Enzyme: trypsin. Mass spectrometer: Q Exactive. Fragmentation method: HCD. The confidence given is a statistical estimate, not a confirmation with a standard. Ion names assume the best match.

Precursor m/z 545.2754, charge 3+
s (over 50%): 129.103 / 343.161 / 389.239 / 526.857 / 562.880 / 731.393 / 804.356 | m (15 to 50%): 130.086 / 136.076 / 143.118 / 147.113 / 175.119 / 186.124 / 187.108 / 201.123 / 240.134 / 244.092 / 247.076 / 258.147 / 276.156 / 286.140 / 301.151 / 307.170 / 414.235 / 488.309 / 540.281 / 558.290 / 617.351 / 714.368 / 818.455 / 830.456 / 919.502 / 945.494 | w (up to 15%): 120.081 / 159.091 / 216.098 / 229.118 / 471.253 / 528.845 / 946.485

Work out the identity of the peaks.
147.113 y1, 276.156 y2, 389.239 y3, 488.309 y4, 617.351 y5, 731.393 y6, 830.456 y7, 945.494 y8, 186.124 b2, 301.151 b3, 414.235 b4, 471.253 b5, 558.290 b6, 804.356 b8, 129.103 y1-H2O, 130.086 y1-NH3, 258.147 y2-H2O, 714.368 y6-NH3, 540.281 b6-H2O, 201.123 int. DL-CO, 216.098 int. NE-CO, 229.118 int. DL, 244.092 int. NE, 247.076 int. MD, 286.140 int. DLG, 343.161 int. VNE

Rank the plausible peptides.
GKDLGSMDVNEVIEK (99%)

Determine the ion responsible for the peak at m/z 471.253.
What appears at m/z 471.253 is b5, namely the first 5 residues (GKDLG), charge 1+.